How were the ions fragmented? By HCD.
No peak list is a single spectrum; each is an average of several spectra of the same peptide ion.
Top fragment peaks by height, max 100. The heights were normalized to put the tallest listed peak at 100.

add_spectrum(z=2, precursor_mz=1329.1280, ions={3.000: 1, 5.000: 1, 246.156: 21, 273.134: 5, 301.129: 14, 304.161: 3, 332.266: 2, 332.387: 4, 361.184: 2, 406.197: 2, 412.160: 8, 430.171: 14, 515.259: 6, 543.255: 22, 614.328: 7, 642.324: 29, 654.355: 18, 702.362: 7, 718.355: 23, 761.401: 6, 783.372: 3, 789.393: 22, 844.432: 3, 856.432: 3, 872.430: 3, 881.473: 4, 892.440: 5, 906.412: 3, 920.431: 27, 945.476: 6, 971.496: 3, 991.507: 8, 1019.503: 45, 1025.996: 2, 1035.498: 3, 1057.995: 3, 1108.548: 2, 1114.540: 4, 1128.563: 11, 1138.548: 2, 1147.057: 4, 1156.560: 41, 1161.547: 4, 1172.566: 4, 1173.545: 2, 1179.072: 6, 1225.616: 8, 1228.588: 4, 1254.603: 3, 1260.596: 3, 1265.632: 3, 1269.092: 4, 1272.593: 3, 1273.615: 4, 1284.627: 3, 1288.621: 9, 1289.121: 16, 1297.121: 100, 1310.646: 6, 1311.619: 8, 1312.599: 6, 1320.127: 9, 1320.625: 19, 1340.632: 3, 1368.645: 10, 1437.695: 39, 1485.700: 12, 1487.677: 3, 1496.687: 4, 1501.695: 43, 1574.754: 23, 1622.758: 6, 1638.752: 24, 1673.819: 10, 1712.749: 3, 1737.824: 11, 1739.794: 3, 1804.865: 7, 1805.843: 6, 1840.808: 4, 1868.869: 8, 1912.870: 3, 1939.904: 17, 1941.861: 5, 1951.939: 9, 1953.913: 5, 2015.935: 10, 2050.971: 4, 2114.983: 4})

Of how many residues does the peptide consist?
Number of residues: 22.

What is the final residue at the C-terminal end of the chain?
Arginine, R.

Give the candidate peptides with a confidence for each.
1. HYEIVFMVHPDQSEQVPGM(+15.99)IER (confidence 99%)

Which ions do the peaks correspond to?
304.161 [y2 +ER] | 718.355 [y6] | 945.476 [y8 +QV] | 1161.547 [y10 +SE] | 1501.695 [y13 +PDQ] | 1638.752 [y14 +H] | 1737.824 [y15 +V] | 1868.869 [y16 +M] | 2015.935 [y17 +F] | 2114.983 [y18 +V] | 1057.995 [y18^2] | 1114.540 [y19^2 +I] | 1179.072 [y20^2 +E] | 1260.596 [y21^2 +Y] | 301.129 [b2 +HY] | 430.171 [b3 +E] | 543.255 [b4 +I] | 642.324 [b5 +V] | 789.393 [b6 +F] | 920.431 [b7 +M] | 1019.503 [b8 +V] | 1156.560 [b9 +H] | 1368.645 [b11 +PD] | 1496.687 [b12 +Q] | 1712.749 [b14 +SE] | 1840.808 [b15 +Q] | 1939.904 [b16 +V] | 654.355 [y6-CH4SO] | 881.473 [y8-CH4SO] | 1225.616 [y11-CH4SO] | 1272.593 [y11-NH3] | 1437.695 [y13-CH4SO] | 1574.754 [y14-CH4SO] | 1673.819 [y15-CH4SO] | 1804.865 [y16-CH4SO] | 1951.939 [y17-CH4SO] | 1025.996 [y18-CH4SO^2] | 1147.057 [y20-CH4SO^2] | 1228.588 [y21-CH4SO^2] | 412.160 [b3-H2O] | 1138.548 [b9-H2O] | 783.372 [b13-H2O^2] | 273.134 [a2] | 515.259 [a4] | 614.328 [a5] | 761.401 [a6] | 892.440 [a7] | 991.507 [a8] | 1128.563 [a9] | 1340.632 [a11] | 1297.121 [precursor-CH4SO^2] | 1320.127 [precursor-H2O^2] | 1320.625 [precursor-NH3^2] | 406.197 [int. YEI] | 1273.615 [y11-NH3 13C] | 1805.843 [y16-CH4SO 13C]

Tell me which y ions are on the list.
y2, y6, y8, y10, y13, y14, y15, y16, y17, y18, y19, y20 and y21.

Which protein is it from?
Small ribosomal subunit protein bS6 (rpsF, P02358), residues 3 to 24.

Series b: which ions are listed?
b2, b3, b4, b5, b6, b7, b8, b9, b11, b12, b14, b15 and b16.

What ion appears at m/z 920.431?
The annotation at m/z 920.431 is b7, which stands for the first 7 residues (HYEIVFM), charge 1+.